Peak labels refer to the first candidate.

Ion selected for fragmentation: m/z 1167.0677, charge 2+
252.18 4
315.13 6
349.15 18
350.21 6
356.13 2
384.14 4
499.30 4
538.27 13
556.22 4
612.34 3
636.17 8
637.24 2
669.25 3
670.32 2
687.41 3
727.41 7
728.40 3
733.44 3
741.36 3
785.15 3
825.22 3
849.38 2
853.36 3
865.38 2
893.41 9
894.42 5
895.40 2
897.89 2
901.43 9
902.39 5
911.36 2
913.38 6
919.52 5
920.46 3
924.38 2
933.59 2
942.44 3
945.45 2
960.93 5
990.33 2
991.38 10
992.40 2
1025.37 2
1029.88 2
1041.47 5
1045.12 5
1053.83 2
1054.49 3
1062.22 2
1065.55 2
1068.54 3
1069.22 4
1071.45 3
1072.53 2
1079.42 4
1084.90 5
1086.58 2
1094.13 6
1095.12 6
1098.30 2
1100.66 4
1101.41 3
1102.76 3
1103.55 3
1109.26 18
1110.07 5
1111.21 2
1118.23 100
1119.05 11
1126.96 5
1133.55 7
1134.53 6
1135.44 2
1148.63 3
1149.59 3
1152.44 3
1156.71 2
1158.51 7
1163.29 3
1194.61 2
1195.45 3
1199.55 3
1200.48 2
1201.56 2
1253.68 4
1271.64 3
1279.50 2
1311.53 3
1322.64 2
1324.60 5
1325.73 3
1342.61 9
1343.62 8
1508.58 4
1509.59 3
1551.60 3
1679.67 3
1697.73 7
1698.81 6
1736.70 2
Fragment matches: 1118.23 precursor-H3PO4++ | 538.27 y6-H3PO4 | 991.38 y9 | 893.41 y9-H3PO4 | 1342.61 b12 | 1343.62 b12 13C | 636.17 y6 | 1697.73 b15 | 727.41 b6 | 913.38 b8 | 1698.81 b15 13C | 315.13 y3 | 1324.60 b12-H2O | 1041.47 b9 | 960.93 b18-H3PO4++ | 894.42 y9-H3PO4 13C | 499.30 b4 | 1508.58 y15-H3PO4 | 1253.68 b11-H2O | 384.14 y4-H3PO4 | 1152.44 b10-H2O | 612.34 b5 | 1509.59 y15-H3PO4 13C | 728.40 b6 13C | 1271.64 b11 | 1551.60 b14-NH3 | 1679.67 b15-H2O | 1065.55 y11-H3PO4 | 992.40 y9 13C | 1322.64 y13-H3PO4 | 1194.61 y12-H3PO4 | 1736.70 y17-H3PO4 | 637.24 y6 13C
Rank 1: KKLELDGEKETAPEEPGS[Phospho]PAK (99%)
Modified residues: phosphorylation on S18
Formula: C97H162N25O39P
Error: +0.4 ppm
Bond coverage: 9 of 20
Protein: Beta-adducin (ADD2, P35612)
Residues: 575-595
Taxon: Homo sapiens
Neutral mass: 2332.121 Da
Residues whose order the peaks leave open: K1-E4, G7-E8, E10-T11, P13-E15, P16-S18, P19-K21

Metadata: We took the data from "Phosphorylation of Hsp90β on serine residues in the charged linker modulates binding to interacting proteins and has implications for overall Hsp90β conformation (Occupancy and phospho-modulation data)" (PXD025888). This sample is of Homo sapiens origin. Instrument | Orbitrap Fusion. MS2 resolution: low (0.5 m/z tolerance).